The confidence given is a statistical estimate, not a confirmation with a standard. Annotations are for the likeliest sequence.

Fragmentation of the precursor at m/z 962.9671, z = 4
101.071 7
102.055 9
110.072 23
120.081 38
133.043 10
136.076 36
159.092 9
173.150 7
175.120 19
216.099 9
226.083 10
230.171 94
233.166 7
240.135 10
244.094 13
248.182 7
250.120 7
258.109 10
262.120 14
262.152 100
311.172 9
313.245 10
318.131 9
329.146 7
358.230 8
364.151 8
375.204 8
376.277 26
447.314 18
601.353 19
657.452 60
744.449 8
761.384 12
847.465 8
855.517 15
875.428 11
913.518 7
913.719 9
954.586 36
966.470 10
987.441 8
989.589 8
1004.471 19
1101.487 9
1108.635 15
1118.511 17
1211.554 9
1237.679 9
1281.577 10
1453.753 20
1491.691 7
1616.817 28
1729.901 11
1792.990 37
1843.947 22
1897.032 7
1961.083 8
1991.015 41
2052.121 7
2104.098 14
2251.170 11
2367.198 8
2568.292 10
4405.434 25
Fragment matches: {"immonium E": 102.055, "immonium F": 120.081, "immonium C(cam)": 133.043, "immonium Y": 136.076, "y1+": 175.120, "a2+": 216.099, "b2-H2O+": 226.083, "cleaved tag": 230.171, "b2+": 244.094, "FN internal": 262.120, "y2+": 262.152, "TTD internal": 318.131, "TDF internal": 364.151, "IFN internal": 375.204, "b3+": 601.353, "b4+": 761.384, "b5+": 875.428, "b6-NH3+": 987.441, "b6+": 1004.471, "b7-NH3+": 1101.487, "y8+": 1108.635, "b7+": 1118.511, "y9+": 1237.679, "b8+": 1281.577, "y11+": 1453.753, "y12+": 1616.817, "y13+": 1729.901, "y14+": 1843.947, "y15+": 1991.015, "y16+": 2104.098, "y17+": 2251.170, "y20+": 2568.292}
Candidate peptides:
1. NEK(tmt)C(cam)NENYTTDFIFNLYSEEGK(tmt)GIFDSR (99%)
Modified residues: a TMT 6/10/11-plex tag on K3, carbamidomethylation on C4 and a TMT 6/10/11-plex tag on K22 | Formula: C164[13C]8H256N40[15N]2O56S | Share of listed intensity explained: 60% | Taxon: Homo sapiens | Observed mass: 3847.839 Da | Order taken from the database: N1-E2, T9-D11, S18-E19, G21-D26

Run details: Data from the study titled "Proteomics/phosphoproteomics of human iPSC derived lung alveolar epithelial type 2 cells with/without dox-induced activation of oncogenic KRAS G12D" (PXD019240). Sample organism: Homo sapiens. Sample details: strain: iPSC line with NKX2-1 GFP and SFTPC tdTomato reporters; material: iPSC-derived alveolar epithelial type 2 cells; genotype: doxycycline-inducible KRAS G12D in AAVS1; extract: whole proteome; tmt mix: doxycycline vs vehicle. Proteolysis: trypsin. Instrument for these spectra: Q Exactive HF-X. Fragments with a clear isotope pattern were recalculated as singly charged ions.